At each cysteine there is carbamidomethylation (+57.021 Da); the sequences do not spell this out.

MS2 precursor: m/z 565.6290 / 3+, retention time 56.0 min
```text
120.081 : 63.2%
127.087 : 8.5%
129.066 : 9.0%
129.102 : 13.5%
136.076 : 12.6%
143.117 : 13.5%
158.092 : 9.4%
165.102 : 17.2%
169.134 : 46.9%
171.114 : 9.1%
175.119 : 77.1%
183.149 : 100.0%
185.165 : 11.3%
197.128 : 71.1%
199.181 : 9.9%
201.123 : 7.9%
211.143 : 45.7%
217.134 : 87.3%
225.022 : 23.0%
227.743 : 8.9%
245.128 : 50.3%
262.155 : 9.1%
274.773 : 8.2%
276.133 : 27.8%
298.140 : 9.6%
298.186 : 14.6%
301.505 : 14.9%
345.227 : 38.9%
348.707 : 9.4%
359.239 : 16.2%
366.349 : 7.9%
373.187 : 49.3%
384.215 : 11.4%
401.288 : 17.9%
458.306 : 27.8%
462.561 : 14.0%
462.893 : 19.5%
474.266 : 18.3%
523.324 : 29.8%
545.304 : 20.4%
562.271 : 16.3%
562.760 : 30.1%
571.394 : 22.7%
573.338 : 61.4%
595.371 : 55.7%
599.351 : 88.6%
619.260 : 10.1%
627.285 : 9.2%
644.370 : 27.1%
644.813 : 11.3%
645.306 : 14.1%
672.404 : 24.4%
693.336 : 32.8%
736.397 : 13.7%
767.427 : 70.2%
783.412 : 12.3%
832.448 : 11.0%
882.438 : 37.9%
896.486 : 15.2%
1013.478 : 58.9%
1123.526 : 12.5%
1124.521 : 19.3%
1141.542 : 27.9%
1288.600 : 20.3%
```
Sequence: VPLPFQMDGDHLGLR, 0.99
PTMs: none | Formula: C76H119N21O21S | Error: +2.5 ppm | Explained intensity: 66% | Cleavages seen: 11 of 14 | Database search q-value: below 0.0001 | Order not shown by the fragments: V1-P2, G9-D10, G13-L14
Ions assigned: 120.081: immonium F, 143.117: internal LG-CO, 158.092: y1-NH3, 169.134: a2, 171.114: internal LG, 175.119: y1, 183.149: internal PL-CO, 197.128: b2, 211.143: internal PL, 217.134: internal PF-CO, 245.128: internal PF, 276.133: internal FQ, 298.186: y5²⁺, 345.227: y3, 373.187: internal PFQ, 384.215: y7²⁺, 458.306: y4, 462.561: y12³⁺, 462.893: y12³⁺ iso1, 562.271: y10-H2O²⁺, 562.760: y10-NH3²⁺, 595.371: y5, 644.813: y11²⁺, 693.336: y12²⁺, 767.427: y7, 882.438: y8, 1013.478: y9, 1123.526: y10-H2O, 1124.521: y10-NH3, 1141.542: y10, 1288.600: y11

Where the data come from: Species of origin: Streptomyces peucetius subsp. caesius. The digest was prepared with trypsin. Mass spectrometer: Q Exactive HF. Fragmentation method: HCD.